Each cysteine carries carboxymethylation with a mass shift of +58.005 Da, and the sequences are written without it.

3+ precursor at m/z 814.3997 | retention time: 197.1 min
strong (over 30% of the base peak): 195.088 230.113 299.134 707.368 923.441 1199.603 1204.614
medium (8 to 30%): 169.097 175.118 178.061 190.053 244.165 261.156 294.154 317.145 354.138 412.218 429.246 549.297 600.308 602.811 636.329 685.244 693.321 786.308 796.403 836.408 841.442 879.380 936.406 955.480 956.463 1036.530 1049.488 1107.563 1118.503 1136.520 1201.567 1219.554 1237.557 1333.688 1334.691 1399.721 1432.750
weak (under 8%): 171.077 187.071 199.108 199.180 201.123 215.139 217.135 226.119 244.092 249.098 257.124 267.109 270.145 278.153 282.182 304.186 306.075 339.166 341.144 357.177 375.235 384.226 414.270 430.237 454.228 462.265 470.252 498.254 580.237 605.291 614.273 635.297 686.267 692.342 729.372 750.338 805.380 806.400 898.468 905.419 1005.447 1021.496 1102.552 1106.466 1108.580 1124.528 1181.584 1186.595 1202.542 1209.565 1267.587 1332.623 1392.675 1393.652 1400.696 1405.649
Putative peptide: TDHPEIGEGISTPALSEASSSSIR
Posterior probability: 0.99
Modified residues: none | Elemental formula: C101H165N29O41 | Theoretical neutral mass: 2440.1718 Da | Share of listed intensity explained: 39% | Cleavages seen: 19 of 23 | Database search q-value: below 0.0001 | Taxon: Callithrix jacchus | Precursor neutral mass: 2440.177 Da
Labelled peaks:
* 175.118 = y1
* 375.235 = y3
* 462.265 = y4
* 549.297 = y5
* 636.329 = y6
* 707.368 = y7
* 836.408 = y8
* 923.441 = y9
* 1036.530 = y10
* 1107.563 = y11
* 1204.614 = y12
* 602.811 = y12(2+)
* 1392.675 = y14
* 354.138 = b3
* 580.237 = b5
* 693.321 = b6
* 750.338 = b7
* 879.380 = b8
* 936.406 = b9
* 1049.488 = b10
* 1136.520 = b11
* 1237.557 = b12
* 1405.649 = b14
* 905.419 = y9-18
* 1186.595 = y12-18
* 1118.503 = b11-18
* 1219.554 = b12-18
* 1021.496 = a10
* 1209.565 = a12
* 244.092 = internal GEG
* 270.145 = internal TPA
* 282.182 = internal PAL
* 357.177 = internal IGEG
* 498.254 = internal PALSE

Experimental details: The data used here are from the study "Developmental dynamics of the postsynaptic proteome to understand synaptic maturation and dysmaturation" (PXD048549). Species in the dataset: Callithrix jacchus and Mus musculus. Conditions of this sample: health: normal; time: adult; extract: postsynaptic density fraction. Proteolysis: trypsin. Precursors were fragmented using HCD; instrument: Q Exactive HF-X.